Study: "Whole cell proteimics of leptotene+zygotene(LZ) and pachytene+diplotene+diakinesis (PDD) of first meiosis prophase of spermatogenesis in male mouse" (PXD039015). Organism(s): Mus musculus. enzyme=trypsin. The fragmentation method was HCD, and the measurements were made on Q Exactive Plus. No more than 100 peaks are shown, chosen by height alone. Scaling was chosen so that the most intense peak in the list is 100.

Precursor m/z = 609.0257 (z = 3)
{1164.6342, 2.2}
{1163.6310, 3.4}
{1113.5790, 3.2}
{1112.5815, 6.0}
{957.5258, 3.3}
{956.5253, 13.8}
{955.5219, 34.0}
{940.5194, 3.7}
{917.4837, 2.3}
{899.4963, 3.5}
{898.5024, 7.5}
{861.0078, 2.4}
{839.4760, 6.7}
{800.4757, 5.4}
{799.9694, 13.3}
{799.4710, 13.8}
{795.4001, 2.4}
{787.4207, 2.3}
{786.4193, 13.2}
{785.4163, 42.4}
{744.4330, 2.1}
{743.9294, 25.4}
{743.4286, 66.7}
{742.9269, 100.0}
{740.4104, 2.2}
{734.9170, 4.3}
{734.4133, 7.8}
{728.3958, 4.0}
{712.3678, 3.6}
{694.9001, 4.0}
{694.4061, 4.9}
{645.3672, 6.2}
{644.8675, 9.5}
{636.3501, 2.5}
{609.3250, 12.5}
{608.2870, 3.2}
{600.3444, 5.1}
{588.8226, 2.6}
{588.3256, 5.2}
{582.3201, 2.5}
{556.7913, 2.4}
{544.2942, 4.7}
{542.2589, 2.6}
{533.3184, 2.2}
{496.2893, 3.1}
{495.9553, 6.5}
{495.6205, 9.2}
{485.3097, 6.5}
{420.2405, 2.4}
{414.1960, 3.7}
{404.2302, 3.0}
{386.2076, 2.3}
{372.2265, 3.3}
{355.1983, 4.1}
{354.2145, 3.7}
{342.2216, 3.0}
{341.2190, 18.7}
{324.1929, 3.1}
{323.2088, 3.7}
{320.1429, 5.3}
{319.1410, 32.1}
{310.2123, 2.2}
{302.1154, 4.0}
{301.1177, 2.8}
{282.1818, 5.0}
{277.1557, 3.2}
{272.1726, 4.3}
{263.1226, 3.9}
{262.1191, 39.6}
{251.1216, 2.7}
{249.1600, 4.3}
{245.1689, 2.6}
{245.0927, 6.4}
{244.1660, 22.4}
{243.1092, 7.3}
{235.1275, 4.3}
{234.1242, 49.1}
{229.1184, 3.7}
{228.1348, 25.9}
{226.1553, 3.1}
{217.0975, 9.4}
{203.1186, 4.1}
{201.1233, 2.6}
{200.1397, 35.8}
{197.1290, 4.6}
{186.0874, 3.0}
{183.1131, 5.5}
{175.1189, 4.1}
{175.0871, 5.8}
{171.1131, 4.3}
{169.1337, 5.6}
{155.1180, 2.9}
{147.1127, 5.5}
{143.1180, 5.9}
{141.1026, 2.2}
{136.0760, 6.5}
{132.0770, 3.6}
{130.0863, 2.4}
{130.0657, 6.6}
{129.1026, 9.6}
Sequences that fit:
  NLLPVLAQHVAGPSRPR | 99%
Mods: none | Elemental formula: C81H137N27O21 | Backbone bonds with an ion: 9 of 16 | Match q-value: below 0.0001 | Protein: Myb-binding protein 1A (Mybbp1a, Q7TPV4) | Residues: 1006-1022 | Order taken from the database: N1-L2, A7-H9, A11-R15
Ion assignments: y1 = 175.1189; y2 = 272.1726; y7 = 740.4104; y8 = 839.4760; y8++ = 420.2405; y11++ = 588.3256; y12++ = 644.8675; y13++ = 694.4061; y14++ = 742.9269; y14+++ = 495.6205; y15++ = 799.4710; y15+++ = 533.3184; b2 = 228.1348; b3 = 341.2190; y10-NH3++ = 544.2942; y12-NH3++ = 636.3501; y14-NH3++ = 734.4133; b3-H2O = 323.2088; b3-NH3 = 324.1929; a2 = 200.1397; int LPV = 310.2123; b3 isotope = 342.2216; y14+++ isotope = 495.9553; y14+++ 2nd isotope = 496.2893; y11++ isotope = 588.8226; y12++ isotope = 645.3672; y14-NH3++ isotope = 734.9170; y14++ isotope = 743.4286; y14++ 2nd isotope = 743.9294; y14++ 3rd isotope = 744.4330; y15++ isotope = 799.9694; y15++ 2nd isotope = 800.4757
Probable co-eluting peptide: NFGIGQDIQPK, 2+, precursor 608.82. Ions: y1 = 147.1127; y2 = 244.1660; b2 = 262.1191; b3 = 319.1410; y3 = 372.2265; y4 = 485.3097; y6 = 728.3958; y7 = 785.4163; y8 = 898.5024; y9 = 955.5219